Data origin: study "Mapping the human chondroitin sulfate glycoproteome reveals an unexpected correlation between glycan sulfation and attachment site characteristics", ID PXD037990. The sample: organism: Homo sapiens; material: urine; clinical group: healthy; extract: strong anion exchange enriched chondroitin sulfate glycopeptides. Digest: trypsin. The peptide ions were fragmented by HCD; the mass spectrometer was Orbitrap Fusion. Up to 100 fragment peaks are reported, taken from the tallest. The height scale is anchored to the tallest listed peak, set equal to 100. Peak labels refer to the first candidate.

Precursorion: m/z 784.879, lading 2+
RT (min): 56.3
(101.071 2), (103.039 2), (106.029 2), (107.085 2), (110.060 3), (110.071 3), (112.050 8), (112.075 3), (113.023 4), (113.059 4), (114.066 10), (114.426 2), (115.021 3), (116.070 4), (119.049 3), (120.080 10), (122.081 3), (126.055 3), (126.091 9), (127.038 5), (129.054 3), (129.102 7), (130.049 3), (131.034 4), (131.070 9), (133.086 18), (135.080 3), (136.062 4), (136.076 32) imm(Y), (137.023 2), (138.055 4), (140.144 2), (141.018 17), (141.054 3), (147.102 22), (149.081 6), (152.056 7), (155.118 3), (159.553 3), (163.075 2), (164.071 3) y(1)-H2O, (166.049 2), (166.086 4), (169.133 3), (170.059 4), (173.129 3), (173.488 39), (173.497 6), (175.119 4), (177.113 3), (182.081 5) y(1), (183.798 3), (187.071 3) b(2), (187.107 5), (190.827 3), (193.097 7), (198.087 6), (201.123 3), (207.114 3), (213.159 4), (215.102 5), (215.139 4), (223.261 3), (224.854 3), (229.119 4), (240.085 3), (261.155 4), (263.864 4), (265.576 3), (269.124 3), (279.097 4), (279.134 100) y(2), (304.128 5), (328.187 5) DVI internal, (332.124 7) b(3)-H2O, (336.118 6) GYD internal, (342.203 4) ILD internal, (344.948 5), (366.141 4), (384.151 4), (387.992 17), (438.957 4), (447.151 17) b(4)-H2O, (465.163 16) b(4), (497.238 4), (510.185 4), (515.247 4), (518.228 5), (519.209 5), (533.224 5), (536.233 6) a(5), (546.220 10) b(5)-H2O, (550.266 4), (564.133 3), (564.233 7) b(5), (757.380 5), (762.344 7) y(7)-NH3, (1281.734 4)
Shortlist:
  EGYDVILDANTVPY 75%
  other 25%